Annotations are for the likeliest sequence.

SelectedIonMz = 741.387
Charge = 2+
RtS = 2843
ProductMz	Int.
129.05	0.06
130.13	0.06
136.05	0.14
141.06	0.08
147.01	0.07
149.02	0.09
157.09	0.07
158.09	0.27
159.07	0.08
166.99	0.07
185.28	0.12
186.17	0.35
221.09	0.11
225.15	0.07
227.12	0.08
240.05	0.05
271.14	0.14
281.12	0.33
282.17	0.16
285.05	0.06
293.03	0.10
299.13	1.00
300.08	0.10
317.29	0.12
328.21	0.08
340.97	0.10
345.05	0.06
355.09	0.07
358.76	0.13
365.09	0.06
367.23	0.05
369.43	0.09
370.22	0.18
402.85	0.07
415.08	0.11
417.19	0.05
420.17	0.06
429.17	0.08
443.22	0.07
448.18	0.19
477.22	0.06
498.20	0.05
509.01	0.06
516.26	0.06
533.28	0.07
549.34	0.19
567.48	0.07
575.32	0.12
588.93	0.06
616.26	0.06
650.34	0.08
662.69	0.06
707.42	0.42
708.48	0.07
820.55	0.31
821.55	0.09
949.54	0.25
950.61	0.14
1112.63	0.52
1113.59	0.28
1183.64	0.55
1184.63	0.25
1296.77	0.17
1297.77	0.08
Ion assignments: {"147.01": "y1 +K", "317.29": "y3 +GL", "448.18": "y4 +M", "549.34": "y5 +T", "650.34": "y6 +T", "707.42": "y7 +G", "820.55": "y8 +L", "949.54": "y9 +E", "1112.63": "y10 +Y", "1183.64": "y11 +A", "1296.77": "y12 +L", "186.17": "b2 +NA", "299.13": "b3 +L", "370.22": "b4 +A", "533.28": "b5 +Y", "129.05": "y1-H2O", "281.12": "b3-H2O", "516.26": "b5-NH3", "158.09": "a2", "271.14": "a3", "136.05": "immonium Y", "708.48": "y7 M+1", "821.55": "y8 M+1", "950.61": "y9 M+1", "1113.59": "y10 M+1", "1184.63": "y11 M+1", "1297.77": "y12 M+1"}
Top hit: NALAYELGTTMGLK
P(correct): 99%
Also possible: none found
PTMs: none
Formula: C65H108N16O21S
Bond coverage: 11 of 13
Protein's organism: Ruminiclostridium cellulolyticum

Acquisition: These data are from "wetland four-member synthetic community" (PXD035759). Conditions of this sample: organism: Ruminiclostridium cellulolyticum + Desulfovibrio vulgaris + Methanospirillum hungatei + Methanosaeta concilii; strain: H10 + Hildenborough + JF-1 + GP6; material: cells (quad-culture cell pellet); medium: modified VM medium with 10 g/L cellulose. Protease used: trypsin. MS/MS on LTQ Orbitrap Elite, fragmentation by HCD. Fragment masses are of low resolution, good to about 0.5 m/z.